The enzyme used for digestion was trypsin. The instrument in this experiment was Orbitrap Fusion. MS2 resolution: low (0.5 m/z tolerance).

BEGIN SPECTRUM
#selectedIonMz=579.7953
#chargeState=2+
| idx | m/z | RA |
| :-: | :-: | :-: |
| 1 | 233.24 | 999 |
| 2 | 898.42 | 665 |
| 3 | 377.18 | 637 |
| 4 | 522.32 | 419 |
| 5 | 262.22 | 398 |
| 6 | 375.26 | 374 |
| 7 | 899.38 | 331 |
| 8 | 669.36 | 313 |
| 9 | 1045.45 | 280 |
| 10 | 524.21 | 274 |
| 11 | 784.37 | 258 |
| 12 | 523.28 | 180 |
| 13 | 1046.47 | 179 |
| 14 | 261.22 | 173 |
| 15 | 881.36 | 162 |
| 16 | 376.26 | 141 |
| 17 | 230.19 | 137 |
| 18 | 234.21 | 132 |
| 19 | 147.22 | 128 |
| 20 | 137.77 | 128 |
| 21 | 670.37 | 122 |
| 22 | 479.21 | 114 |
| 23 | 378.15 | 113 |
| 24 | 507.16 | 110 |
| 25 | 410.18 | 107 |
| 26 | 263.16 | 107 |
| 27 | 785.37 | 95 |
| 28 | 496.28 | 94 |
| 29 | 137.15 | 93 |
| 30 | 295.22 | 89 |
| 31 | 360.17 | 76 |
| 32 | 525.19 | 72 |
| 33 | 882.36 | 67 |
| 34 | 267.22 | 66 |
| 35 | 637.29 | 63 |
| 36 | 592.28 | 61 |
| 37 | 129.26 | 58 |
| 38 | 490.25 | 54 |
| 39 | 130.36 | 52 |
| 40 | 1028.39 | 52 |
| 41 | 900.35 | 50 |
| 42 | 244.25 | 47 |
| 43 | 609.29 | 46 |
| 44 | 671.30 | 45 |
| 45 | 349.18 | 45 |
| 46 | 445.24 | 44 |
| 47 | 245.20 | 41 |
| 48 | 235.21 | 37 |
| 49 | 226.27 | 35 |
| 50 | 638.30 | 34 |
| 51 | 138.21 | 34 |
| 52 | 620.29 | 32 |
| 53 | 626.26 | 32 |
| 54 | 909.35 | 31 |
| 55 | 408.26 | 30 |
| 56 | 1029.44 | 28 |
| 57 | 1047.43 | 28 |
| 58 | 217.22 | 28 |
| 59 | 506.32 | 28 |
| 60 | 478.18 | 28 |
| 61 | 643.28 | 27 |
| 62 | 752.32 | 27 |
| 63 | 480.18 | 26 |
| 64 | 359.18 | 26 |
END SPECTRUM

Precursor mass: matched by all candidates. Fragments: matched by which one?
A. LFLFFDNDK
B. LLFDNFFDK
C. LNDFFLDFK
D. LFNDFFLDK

Choice D, LFNDFFLDK.

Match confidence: secure
Marked peaks:
mz,ion
147.22,y1
262.22,y2
522.32,y4
669.36,y5
898.42,y7
1045.45,y8
261.22,b2
490.25,b4
637.29,b5
881.36,y7-NH3
620.29,b5-NH3
233.24,a2
609.29,a5
375.26,y3 or b3
784.37,y6 or b6
638.30,b5 iso1
670.37,y5 iso1
882.36,y7-NH3 iso1
899.38,y7 iso1
1046.47,y8 iso1